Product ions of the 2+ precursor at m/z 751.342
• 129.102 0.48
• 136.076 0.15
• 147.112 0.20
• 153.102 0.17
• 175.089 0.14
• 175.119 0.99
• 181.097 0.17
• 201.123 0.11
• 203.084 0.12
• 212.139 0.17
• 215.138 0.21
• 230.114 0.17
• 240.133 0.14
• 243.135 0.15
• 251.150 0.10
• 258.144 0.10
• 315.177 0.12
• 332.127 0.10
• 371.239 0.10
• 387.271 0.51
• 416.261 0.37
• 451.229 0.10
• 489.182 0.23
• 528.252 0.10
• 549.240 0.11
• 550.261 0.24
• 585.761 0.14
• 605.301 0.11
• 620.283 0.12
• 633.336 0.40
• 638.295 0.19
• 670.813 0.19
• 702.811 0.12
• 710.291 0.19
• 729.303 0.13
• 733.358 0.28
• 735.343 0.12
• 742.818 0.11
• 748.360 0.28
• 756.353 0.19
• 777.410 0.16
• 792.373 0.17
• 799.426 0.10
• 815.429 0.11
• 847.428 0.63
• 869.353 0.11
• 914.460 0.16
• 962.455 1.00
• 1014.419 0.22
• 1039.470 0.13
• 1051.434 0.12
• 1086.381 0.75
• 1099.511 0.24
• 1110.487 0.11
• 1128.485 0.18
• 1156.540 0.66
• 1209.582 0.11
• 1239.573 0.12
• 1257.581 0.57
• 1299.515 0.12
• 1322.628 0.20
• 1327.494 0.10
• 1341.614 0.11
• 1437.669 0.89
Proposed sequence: PM(+15.99)TGHDVDMDLVR (prob. 99%)
Formula: C61H100N18O22S2 | Calculated monoisotopic mass: 1500.6701 Da | Matched intensity: 43% | Neutral mass: 1500.669 Da
Peak assignments: y1 at 175.119, b2-64 at 181.097, y3 at 387.271, y9^2 at 550.261, y11-18^2 at 620.283, y5 at 633.336, y12-64^2 at 670.813, y12^2 at 702.811, precursor-17^2 at 742.818, y6 at 748.360, y7 at 847.428, b8 at 869.353, y8 at 962.455, y9 at 1099.511, y10 at 1156.540, y11-18 at 1239.573, y11 at 1257.581

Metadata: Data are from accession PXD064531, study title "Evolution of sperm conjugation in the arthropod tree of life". Sample conditions: organism: Cuerna striata; material: spermatostyles (pooled from several males); extract: SDS-PAGE gel slice, in-gel tryptic digest; fraction: gel slice 2. The proteins had been digested by trypsin. Acquisition was done on Orbitrap Fusion Lumos.